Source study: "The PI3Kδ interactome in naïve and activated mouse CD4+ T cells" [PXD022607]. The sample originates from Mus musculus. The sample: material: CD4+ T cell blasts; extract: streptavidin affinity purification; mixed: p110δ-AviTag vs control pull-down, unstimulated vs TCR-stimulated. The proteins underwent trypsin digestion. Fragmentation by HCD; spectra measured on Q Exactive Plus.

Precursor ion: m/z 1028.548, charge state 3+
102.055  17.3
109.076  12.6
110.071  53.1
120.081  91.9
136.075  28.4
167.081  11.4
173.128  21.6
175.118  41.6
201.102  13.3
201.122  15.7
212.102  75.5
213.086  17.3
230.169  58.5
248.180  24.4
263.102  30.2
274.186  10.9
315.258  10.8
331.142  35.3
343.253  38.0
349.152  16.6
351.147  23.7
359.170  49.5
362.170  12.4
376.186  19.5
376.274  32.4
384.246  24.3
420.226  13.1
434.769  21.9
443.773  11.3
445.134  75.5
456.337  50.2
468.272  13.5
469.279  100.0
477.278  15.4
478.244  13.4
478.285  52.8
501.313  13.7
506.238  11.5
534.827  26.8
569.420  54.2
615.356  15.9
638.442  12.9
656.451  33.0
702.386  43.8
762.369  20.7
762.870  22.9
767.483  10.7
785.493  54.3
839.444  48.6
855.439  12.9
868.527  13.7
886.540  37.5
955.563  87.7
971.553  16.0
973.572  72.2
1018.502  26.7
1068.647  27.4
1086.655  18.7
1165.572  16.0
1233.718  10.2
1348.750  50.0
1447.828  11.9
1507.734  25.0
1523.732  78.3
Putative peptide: (tmt)-LILSETSIFDVLPNFFYH(ox)SNQVVR [medium, 65%]
Explained peaks: Imm-F 120.081, b7-H2O+ 955.563, y12+ 1523.732, internal-PN 212.102, b7+ 973.572, cleaved tag 230.169, b5+ 785.493, b3+ 569.420, Imm-H 110.071, b2+ 456.337, b10+ 1348.750, internal-PNF 359.170, y6+ 702.386, y1+ 175.118, b1+ 343.253, b6+ 886.540, b4+ 656.451, internal-FD 263.102, Imm-Y 136.075, b8-H2O+ 1068.647, y8+ 1018.502, y12++ isotope 762.870, internal-LS-CO 173.128, y12++ 762.369, internal-IFD 376.186, b8+ 1086.655, Imm-E 102.055, y9+ 1165.572, y5+ 615.356, internal-LS 201.122, b6-H2O+ 868.527, y4+ 501.313, y7+ 855.439, b4-H2O+ 638.442, internal-FDV 362.170, b11+ 1447.828, internal-PNFF 506.238, y2+ 274.186, a1+ 315.258, b5-H2O+ 767.483, b9+ 1233.718